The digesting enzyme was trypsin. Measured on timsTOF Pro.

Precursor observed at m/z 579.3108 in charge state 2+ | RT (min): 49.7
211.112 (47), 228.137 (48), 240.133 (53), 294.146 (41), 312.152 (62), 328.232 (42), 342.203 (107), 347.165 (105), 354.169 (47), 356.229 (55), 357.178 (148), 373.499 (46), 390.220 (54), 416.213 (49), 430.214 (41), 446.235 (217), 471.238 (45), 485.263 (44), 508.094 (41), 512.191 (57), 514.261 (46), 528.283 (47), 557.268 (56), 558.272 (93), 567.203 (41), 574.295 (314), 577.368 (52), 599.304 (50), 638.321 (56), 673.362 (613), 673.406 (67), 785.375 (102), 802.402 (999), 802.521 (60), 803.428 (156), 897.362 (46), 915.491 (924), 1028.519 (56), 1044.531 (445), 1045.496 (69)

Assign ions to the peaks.
y3 = 347.165, y4 = 446.235, y5 = 574.295, y6 = 673.362, y7 = 802.402, y8 = 915.491, y9 = 1044.531, b4 = 485.263, y5-NH3 = 557.268, y7-NH3 = 785.375, y9-NH3^2 = 514.261, int. IEV = 342.203, int. EVQ = 357.178

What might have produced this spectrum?
IEIEVQVGDR (almost certain, 99%)

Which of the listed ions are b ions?
b4.